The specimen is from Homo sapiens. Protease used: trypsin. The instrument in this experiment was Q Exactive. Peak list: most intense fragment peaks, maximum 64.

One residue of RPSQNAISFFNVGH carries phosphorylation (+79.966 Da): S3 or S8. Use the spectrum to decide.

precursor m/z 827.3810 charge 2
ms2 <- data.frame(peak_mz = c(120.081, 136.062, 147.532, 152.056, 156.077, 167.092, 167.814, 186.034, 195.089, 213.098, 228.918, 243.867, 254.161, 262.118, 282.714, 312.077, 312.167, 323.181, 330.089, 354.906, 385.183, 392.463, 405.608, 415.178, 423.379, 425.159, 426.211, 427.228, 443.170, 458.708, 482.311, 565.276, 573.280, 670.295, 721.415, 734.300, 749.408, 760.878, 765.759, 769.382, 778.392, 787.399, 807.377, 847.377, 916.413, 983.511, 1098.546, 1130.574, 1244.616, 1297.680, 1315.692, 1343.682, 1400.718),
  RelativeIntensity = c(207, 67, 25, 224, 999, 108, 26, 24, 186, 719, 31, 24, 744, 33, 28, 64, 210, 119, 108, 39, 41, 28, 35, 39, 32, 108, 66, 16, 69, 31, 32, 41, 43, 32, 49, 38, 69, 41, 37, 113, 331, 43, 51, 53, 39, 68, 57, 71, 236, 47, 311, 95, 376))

The site turns out to be S3: RPS(ph)QNAISFFNVGH. It is S3, and not S8, that fits b6 at 734.300, y7 at 807.377 and b7 at 847.377.

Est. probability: 99%
Ion assignments: y1 (156.077), y2 (213.098), y3 (312.167), y4 (426.211), y5 (573.280), y7 (807.377), b2 (254.161), b6 (734.300), b7 (847.377), y2-18 (195.089), b3-98 (323.181), b7-98 (749.408), b8-18 (916.413), b8-18^2+ (458.708), b9-98 (983.511), b10-98 (1130.574), b11-98 (1244.616), b12-98 (1343.682), b13-98 (1400.718), precursor-98^2+ (778.392), internal FN (262.118), internal QNAI (427.228), imm F (120.081)